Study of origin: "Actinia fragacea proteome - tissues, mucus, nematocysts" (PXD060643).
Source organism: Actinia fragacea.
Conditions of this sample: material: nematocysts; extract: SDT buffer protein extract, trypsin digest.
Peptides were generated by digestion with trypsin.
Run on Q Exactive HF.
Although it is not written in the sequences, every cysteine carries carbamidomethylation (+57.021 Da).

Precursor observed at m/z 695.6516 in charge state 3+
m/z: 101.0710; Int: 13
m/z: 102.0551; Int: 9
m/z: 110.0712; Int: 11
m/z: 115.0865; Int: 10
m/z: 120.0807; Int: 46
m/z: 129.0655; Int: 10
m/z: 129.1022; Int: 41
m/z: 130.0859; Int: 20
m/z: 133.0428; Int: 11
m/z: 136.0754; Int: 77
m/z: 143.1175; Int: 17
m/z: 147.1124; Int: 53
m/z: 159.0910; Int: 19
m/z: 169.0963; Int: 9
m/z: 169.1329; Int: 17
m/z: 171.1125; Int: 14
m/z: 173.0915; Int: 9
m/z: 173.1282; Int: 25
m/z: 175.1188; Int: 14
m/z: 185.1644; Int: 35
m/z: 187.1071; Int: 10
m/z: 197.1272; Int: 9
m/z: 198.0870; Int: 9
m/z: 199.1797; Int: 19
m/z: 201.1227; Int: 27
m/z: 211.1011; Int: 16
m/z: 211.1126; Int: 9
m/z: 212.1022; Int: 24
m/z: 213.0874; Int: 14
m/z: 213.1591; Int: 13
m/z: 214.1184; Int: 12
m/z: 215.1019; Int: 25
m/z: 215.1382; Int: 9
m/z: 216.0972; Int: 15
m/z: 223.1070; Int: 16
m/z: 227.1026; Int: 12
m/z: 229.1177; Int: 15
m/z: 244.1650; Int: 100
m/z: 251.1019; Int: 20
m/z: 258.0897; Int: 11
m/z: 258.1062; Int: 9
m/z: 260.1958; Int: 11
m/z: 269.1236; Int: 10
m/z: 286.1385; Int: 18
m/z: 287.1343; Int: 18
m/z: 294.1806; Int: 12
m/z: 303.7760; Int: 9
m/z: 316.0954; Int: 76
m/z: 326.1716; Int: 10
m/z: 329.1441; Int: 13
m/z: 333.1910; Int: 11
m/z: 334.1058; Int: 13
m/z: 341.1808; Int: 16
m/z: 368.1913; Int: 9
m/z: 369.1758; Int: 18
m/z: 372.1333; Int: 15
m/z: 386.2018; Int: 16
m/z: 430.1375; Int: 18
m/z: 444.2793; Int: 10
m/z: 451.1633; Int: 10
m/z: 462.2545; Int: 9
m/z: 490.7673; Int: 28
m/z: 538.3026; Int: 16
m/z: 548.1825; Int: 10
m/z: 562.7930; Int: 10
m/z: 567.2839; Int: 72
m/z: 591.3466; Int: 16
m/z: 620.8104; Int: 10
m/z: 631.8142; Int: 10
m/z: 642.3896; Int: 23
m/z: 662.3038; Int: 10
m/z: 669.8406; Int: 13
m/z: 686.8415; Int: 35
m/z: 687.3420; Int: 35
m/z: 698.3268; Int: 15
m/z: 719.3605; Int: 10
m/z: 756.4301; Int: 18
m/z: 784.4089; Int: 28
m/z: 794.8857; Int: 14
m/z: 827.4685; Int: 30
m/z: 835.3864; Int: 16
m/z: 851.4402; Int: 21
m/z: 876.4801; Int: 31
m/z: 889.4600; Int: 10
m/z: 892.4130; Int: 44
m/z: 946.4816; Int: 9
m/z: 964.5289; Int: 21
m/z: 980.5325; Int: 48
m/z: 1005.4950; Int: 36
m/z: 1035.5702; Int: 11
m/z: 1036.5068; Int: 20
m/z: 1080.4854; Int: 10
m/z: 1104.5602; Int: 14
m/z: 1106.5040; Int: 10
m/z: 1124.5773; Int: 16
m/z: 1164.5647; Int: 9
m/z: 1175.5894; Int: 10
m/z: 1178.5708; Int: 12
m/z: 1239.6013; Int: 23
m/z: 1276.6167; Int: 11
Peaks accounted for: 102.0551 -> a1+, 110.0712 -> imm(H), 129.1022 -> y1-H2O+, 130.0859 -> y1-NH3+, 136.0754 -> imm(Y), 147.1124 -> y1+, 159.0910 -> imm(W), 316.0954 -> b3-H2O+, 333.1910 -> y2+, 334.1058 -> b3+, 341.1808 -> internal GSPV, 490.7673 -> y8++, 562.7930 -> y10++, 669.8406 -> y12++, 784.4089 -> y6+, 794.8857 -> y14++, 980.5325 -> y8+, 1124.5773 -> y10+, 1239.6013 -> y11+
Peptide: EGM[+15.9949]YSYVDGSPVSHLNWK
Match confidence: 99%
Modifications: oxidation on M3; Calculated monoisotopic mass: 2083.9309 Da; Precursor error: +1.0 ppm; Intensity explained: 27%; From protein: Nascent polypeptide-associated complex subunit alpha, muscle-specific form-like isoform X1 (LOC116289450, A0A6P8H9N4); Residues whose order the peaks leave open: E1-M3, S5-Y6, G9-S10, P11-V12, S13-N16